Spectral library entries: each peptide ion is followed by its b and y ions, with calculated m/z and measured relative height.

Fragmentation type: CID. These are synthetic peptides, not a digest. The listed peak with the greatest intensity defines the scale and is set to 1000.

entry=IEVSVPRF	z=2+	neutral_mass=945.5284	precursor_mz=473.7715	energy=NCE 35
mass | I | annotation
166.086 | 40 | y1
243.134 | 670 | b2
303.174 | 10 | y5^2+
342.202 | 220 | b3
352.708 | 50 | y6^2+
391.232 | 50 | b7^2+
417.229 | 30 | y7^2+
419.240 | 400 | y3
429.234 | 50 | b4
518.309 | 80 | y4
528.303 | 120 | b5
605.341 | 440 | y5
704.409 | 1000 | y6
781.457 | 40 | b7
833.452 | 40 | y7
END

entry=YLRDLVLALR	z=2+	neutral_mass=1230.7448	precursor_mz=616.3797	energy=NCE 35
mass | I | annotation
175.119 | 120 | y1
277.155 | 90 | b2
288.203 | 150 | y2
331.187 | 190 | b5^2+
342.742 | 40 | y6^2+
359.240 | 240 | y3
400.255 | 40 | y7^2+
433.256 | 210 | b3
437.263 | 60 | b7^2+
472.324 | 390 | y4
472.782 | 360 | b8^2+
478.306 | 220 | y8^2+
529.324 | 90 | b9^2+
534.848 | 240 | y9^2+
548.283 | 690 | b4
571.393 | 510 | y5
661.367 | 110 | b5
684.477 | 980 | y6
760.435 | 370 | b6
799.504 | 1000 | y7
873.519 | 410 | b7
944.556 | 920 | b8
955.605 | 30 | y8
1057.641 | 900 | b9
END

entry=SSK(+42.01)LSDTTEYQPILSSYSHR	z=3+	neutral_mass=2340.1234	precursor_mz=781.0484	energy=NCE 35
mass | I | annotation
345.177 | 120 | b3
381.187 | 10 | b7^2+
458.261 | 90 | b4
530.283 | 50 | y9^2+
545.293 | 30 | b5
594.312 | 10 | y10^2+
649.305 | 20 | y5
660.320 | 20 | b6
675.844 | 30 | y11^2+
736.337 | 30 | y6
740.365 | 50 | y12^2+
746.862 | 10 | b13^2+
761.368 | 30 | b7
790.889 | 40 | y13^2+
841.413 | 150 | y14^2+
849.421 | 20 | y7
890.436 | 30 | b16^2+
898.926 | 240 | y15^2+
942.442 | 1000 | y16^2+
991.458 | 40 | b9
998.984 | 640 | y17^2+
1015.484 | 10 | b18^2+
1059.558 | 80 | y9
1084.013 | 70 | b19^2+
1282.580 | 20 | b11
END

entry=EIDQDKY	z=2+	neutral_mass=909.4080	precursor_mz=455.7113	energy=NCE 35
mass | I | annotation
182.081 | 1000 | y1
243.134 | 100 | b2
277.134 | 10 | y4^2+
310.176 | 340 | y2
334.648 | 240 | y5^2+
358.161 | 40 | b3
365.174 | 160 | b6^2+
391.190 | 90 | y6^2+
425.203 | 780 | y3
486.219 | 10 | b4
553.262 | 200 | y4
601.246 | 70 | b5
668.289 | 510 | y5
729.341 | 320 | b6
END

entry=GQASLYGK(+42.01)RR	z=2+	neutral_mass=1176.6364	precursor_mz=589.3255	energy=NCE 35
mass | I | annotation
175.119 | 210 | y1
186.087 | 350 | b2
257.124 | 260 | b3
331.220 | 60 | y2
344.156 | 120 | b4
361.209 | 150 | y5^2+
417.751 | 190 | y6^2+
424.219 | 30 | b8^2+
457.241 | 140 | b5
461.267 | 330 | y7^2+
496.785 | 540 | y8^2+
501.326 | 100 | y3
502.270 | 80 | b9^2+
558.347 | 330 | y4
560.815 | 380 | y9^2+
620.304 | 80 | b6
677.325 | 70 | b7
721.410 | 180 | y5
834.494 | 60 | y6
847.431 | 50 | b8
921.526 | 130 | y7
992.564 | 80 | y8
1003.532 | 1000 | b9
END

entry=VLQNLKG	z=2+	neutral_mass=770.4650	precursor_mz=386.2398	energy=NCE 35
mass | I | annotation
204.134 | 30 | y2
213.160 | 340 | b2
280.164 | 30 | y5^2+
317.218 | 30 | y3
336.706 | 80 | y6^2+
341.218 | 70 | b3
348.724 | 160 | b6^2+
431.261 | 140 | y4
455.261 | 20 | b4
559.320 | 1000 | y5
568.345 | 80 | b5
672.404 | 110 | y6
END

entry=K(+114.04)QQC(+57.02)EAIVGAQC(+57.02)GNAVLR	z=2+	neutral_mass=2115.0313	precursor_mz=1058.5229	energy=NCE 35
mass | I | annotation
371.204 | 50 | b2
387.271 | 30 | y3
458.309 | 50 | y4
499.262 | 10 | b3
523.264 | 20 | y10^2+
572.352 | 50 | y5
600.296 | 20 | b10^2+
629.373 | 80 | y6
659.293 | 20 | b4
664.859 | 10 | y13^2+
772.851 | 20 | b13^2+
788.336 | 70 | b5
789.404 | 240 | y7
859.373 | 200 | b6
865.391 | 30 | b15^2+
873.425 | 30 | y16^2+
917.462 | 250 | y8
937.454 | 50 | y17^2+
972.457 | 340 | b7
988.499 | 200 | y9
1045.521 | 1000 | y10
1071.525 | 250 | b8
1128.547 | 120 | b9
1144.589 | 800 | y11
1199.584 | 130 | b10
1257.673 | 250 | y12
1327.642 | 70 | b11
1328.710 | 240 | y13
1457.753 | 40 | y14
1487.673 | 20 | b12
1544.694 | 30 | b13
1617.784 | 80 | y15
1729.774 | 110 | b15
1745.842 | 110 | y16
1828.843 | 30 | b16
1941.927 | 30 | b17
END

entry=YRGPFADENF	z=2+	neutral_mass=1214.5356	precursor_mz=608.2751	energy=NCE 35
mass | I | annotation
280.129 | 120 | y2
311.161 | 20 | b5^2+
320.172 | 100 | b2
346.679 | 20 | b6^2+
377.193 | 30 | b3
404.193 | 50 | b7^2+
409.172 | 50 | y3
468.714 | 70 | b8^2+
474.246 | 20 | b4
524.199 | 70 | y4
525.736 | 1000 | b9^2+
526.743 | 330 | y9^2+
595.236 | 80 | y5
621.314 | 190 | b5
692.352 | 280 | b6
807.378 | 230 | b7
839.357 | 20 | y7
896.378 | 120 | y8
936.421 | 280 | b8
1050.464 | 210 | b9
1052.480 | 40 | y9
END

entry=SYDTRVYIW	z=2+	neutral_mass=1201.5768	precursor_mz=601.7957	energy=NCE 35
mass | I | annotation
205.097 | 320 | y1
251.103 | 40 | b2
318.181 | 240 | y2
366.130 | 30 | b3
443.209 | 20 | b7^2+
467.177 | 20 | b4
481.245 | 80 | y3
499.751 | 140 | b8^2+
580.313 | 100 | y4
623.278 | 100 | b5
722.347 | 130 | b6
736.414 | 20 | y5
837.462 | 40 | y6
885.410 | 340 | b7
952.489 | 120 | y7
998.494 | 1000 | b8
END

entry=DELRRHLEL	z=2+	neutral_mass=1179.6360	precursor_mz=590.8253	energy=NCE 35
mass | I | annotation
358.161 | 30 | b3
374.229 | 20 | y3
404.215 | 50 | b6^2+
412.248 | 170 | y6^2+
460.757 | 120 | b7^2+
468.791 | 1000 | y7^2+
511.287 | 120 | y4
514.262 | 30 | b4
525.278 | 260 | b8^2+
533.312 | 960 | y8^2+
667.389 | 50 | y5
670.363 | 50 | b5
807.422 | 30 | b6
END

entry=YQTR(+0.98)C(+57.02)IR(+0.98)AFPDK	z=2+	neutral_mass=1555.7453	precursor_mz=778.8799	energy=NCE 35
mass | I | annotation
262.140 | 40 | y2
292.129 | 230 | b2
359.193 | 1000 | y3
393.177 | 70 | b3
490.735 | 10 | b7^2+
504.253 | 20 | y8^2+
506.261 | 530 | y4
550.262 | 60 | b4
577.298 | 510 | y5
599.787 | 10 | b9^2+
633.319 | 270 | y10^2+
648.314 | 20 | b10^2+
697.348 | 120 | y11^2+
705.827 | 30 | b11^2+
710.293 | 50 | b5
734.383 | 410 | y6
823.377 | 80 | b6
847.467 | 100 | y7
980.462 | 120 | b7
1007.498 | 440 | y8
1051.499 | 220 | b8
1164.583 | 220 | y9
1198.567 | 590 | b9
1265.631 | 500 | y10
1295.620 | 10 | b10
1393.689 | 30 | y11
1410.647 | 70 | b11
END

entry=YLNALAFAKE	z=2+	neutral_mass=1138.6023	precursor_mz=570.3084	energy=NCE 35
mass | I | annotation
276.155 | 184 | y2
277.155 | 310 | b2
283.153 | 11 | y5^2+
339.695 | 11 | y6^2+
347.193 | 253 | y3
375.213 | 23 | y7^2+
391.198 | 138 | b3
432.235 | 57 | y8^2+
462.235 | 276 | b4
488.777 | 80 | y9^2+
494.261 | 414 | y4
496.782 | 184 | b9^2+
565.298 | 34 | y5
575.319 | 46 | b5
646.356 | 287 | b6
678.382 | 379 | y6
749.419 | 264 | y7
793.424 | 138 | b7
863.462 | 1000 | y8
864.461 | 667 | b8
976.546 | 46 | y9
992.556 | 287 | b9
END

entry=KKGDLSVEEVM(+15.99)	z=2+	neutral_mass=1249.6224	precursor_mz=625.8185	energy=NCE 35
mass | I | annotation
257.197 | 50 | b2
265.122 | 250 | y2
314.219 | 17 | b3
315.184 | 33 | b6^2+
364.719 | 33 | b7^2+
394.164 | 50 | y3
429.246 | 183 | b4
493.761 | 267 | b9^2+
523.207 | 200 | y4
542.330 | 433 | b5
543.295 | 750 | b10^2+
561.771 | 267 | y10^2+
629.362 | 17 | b6
709.307 | 117 | y6
728.430 | 400 | b7
822.391 | 100 | y7
857.473 | 400 | b8
937.418 | 83 | y8
986.515 | 583 | b9
994.440 | 183 | y9
1085.584 | 1000 | b10
1122.535 | 117 | y10
END

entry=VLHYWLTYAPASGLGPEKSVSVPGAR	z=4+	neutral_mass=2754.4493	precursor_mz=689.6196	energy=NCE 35
mass | I | annotation
400.230 | 340 | y4
457.250 | 10 | b7^2+
480.932 | 10 | y15^3+
499.299 | 50 | y5
513.282 | 10 | b4
515.288 | 10 | y10^2+
536.962 | 470 | y17^3+
538.782 | 70 | b8^2+
560.641 | 140 | y18^3+
563.814 | 50 | y11^2+
574.300 | 370 | b9^2+
586.331 | 720 | y6
592.325 | 60 | y12^2+
614.995 | 40 | y19^3+
622.827 | 20 | b10^2+
648.867 | 60 | y13^2+
658.345 | 40 | b11^2+
662.016 | 50 | b18^3+
677.378 | 80 | y14^2+
701.861 | 10 | b12^2+
720.894 | 40 | y15^2+
724.049 | 150 | b20^3+
730.372 | 20 | b13^2+
748.399 | 70 | y22^3+
753.060 | 100 | b21^3+
756.412 | 40 | y16^2+
772.431 | 20 | y8
786.914 | 140 | b14^2+
804.939 | 1000 | y17^2+
812.445 | 20 | b6
815.425 | 30 | b15^2+
837.441 | 20 | b24^3+
840.457 | 70 | y18^2+
863.951 | 10 | b16^2+
913.493 | 30 | b7
921.989 | 80 | y19^2+
928.473 | 10 | b17^2+
972.513 | 10 | y20^2+
992.520 | 10 | b18^2+
1029.055 | 20 | y21^2+
1036.036 | 180 | b19^2+
1076.556 | 40 | b8
1085.570 | 40 | b20^2+
1129.086 | 40 | b21^2+
1147.594 | 110 | b9
1178.620 | 20 | b22^2+
END